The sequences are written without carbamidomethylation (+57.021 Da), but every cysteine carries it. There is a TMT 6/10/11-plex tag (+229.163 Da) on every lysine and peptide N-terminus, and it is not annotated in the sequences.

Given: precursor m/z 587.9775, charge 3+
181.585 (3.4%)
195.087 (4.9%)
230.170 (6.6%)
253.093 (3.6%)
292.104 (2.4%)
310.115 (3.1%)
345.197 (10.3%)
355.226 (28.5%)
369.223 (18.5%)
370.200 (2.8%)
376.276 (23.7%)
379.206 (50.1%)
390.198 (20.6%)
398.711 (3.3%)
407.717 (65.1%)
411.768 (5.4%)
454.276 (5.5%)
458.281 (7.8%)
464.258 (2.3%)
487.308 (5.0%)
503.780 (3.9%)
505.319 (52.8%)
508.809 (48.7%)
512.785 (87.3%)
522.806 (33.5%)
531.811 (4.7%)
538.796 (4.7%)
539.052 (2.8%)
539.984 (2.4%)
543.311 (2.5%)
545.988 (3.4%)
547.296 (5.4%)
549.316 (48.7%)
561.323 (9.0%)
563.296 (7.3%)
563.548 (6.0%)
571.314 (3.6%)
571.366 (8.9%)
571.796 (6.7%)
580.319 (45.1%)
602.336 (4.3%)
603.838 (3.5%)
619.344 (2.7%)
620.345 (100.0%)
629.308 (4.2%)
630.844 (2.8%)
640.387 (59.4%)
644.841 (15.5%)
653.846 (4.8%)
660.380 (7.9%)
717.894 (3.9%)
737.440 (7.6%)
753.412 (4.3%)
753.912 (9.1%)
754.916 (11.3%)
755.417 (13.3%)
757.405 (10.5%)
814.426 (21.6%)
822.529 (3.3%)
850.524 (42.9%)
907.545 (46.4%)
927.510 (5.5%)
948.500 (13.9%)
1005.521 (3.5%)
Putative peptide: DIIS[Phospho]PIGHDEK, confident, 99%
Theoretical neutral mass: 1760.9116 Da; Explained intensity: 73%; Backbone bonds with an ion: 10 of 10; From protein: RNA-binding protein, putative (PF3D7_0319500, O97318); Taxon: Plasmodium falciparum; Residues whose order the peaks leave open: none
Peak identities:
y1 376.28
y2 505.32
y3 620.35
y4 757.41
y4++ 379.21
y5 814.43
y5++ 407.72
y6 927.51
y6++ 464.26
y7++ 512.79
b1 345.20
b2 458.28
b3 571.37
b6 948.50
b7 1005.52
b8++ 571.80
b9++ 629.31
y2-H2O 487.31
y3-H2O 602.34
y4-H2O++ 370.20
y5-H2O++ 398.71
y7-H2O++ 503.78
y8-H3PO4++ 547.30
y9-H3PO4++ 603.84
y10-H3PO4++ 660.38
b4-H3PO4 640.39
b5-H3PO4 737.44
b6-H3PO4 850.52
b7-H3PO4 907.55
b8-H3PO4++ 522.81
b9-H3PO4++ 580.32
b10-H3PO4++ 644.84
int. GH 195.09
int. HD 253.09
int. GHD 310.12
whole tag 230.17

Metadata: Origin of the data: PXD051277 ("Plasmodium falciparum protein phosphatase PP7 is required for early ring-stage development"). This one is from Plasmodium falciparum 3D7. The sample: strain: 3D7 DiCre PP7-HA:loxP; material: schizonts (saponin-lysed parasite pellet); medium: RPMI 1640 with Albumax II in human erythrocytes; extract: SMOAC phosphopeptide enrichment, basic reversed-phase fractionation; tmt channels: vehicle (DMSO) vs rapamycin-induced PP7 disruption, 5 each; fraction: fraction 4. Peptides were produced with trypsin as the protease. The spectra come from Orbitrap Eclipse, and fragmentation was by CID.